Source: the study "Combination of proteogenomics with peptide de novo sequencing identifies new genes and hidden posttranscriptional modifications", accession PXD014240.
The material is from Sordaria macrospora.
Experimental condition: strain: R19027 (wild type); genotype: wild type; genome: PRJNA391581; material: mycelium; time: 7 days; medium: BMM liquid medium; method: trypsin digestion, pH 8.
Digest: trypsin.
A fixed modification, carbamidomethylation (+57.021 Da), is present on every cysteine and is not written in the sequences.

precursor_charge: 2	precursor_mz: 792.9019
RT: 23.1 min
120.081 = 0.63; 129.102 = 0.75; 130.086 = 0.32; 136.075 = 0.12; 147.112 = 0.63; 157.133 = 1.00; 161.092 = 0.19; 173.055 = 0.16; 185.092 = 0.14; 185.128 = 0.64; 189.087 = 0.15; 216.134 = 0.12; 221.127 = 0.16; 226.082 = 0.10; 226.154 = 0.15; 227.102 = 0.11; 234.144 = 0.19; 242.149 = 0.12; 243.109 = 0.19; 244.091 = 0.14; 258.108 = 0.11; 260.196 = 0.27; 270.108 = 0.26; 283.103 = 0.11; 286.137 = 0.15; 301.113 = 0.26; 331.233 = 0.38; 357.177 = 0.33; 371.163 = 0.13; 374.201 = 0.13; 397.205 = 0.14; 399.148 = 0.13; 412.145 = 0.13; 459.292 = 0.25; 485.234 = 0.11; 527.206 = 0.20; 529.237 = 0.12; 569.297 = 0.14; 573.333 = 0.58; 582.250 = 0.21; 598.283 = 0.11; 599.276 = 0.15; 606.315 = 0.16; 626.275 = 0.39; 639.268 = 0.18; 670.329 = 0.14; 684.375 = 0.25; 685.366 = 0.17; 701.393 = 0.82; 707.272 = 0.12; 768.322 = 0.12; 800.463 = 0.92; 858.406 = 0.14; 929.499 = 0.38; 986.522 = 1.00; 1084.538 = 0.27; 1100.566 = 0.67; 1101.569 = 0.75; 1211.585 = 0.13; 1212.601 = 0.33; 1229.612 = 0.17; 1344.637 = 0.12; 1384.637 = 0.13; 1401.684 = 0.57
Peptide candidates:
#1 ALGDQNGEVQNQAIK (high)
PTMs: none
Formula: C65H109N21O25
Calculated mass: 1583.7903 Da
Error: -0.7 ppm
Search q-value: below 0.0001
Protein: TATA-binding protein interacting (TIP20) domain-containing protein (SMACR_07972, A0A8S8ZMD9)
Protein positions: 65-79
Protein's organism: Sordaria macrospora
Observed mass: 1583.789 Da
Order not shown by the fragments: A1-L2
Fragment ions: 129.10 [y1-H2O] | 130.09 [y1-NH3] | 147.11 [y1] | 157.13 [a2] | 173.06 [internal GD] | 185.13 [b2] | 242.15 [b3] | 243.11 [internal QN] | 244.09 [internal DQ] | 260.20 [y2] | 286.14 [internal LGD] | 301.11 [internal GDQ] | 331.23 [y3] | 357.18 [b4] | 459.29 [y4] | 485.23 [b5] | 573.33 [y5] | 582.25 [b6-NH3] | 599.28 [b6] | 639.27 [b7-NH3] | 701.39 [y6] | 800.46 [y7] | 929.50 [y8] | 986.52 [y9] | 1100.57 [y10] | 1101.57 [y10 iso1]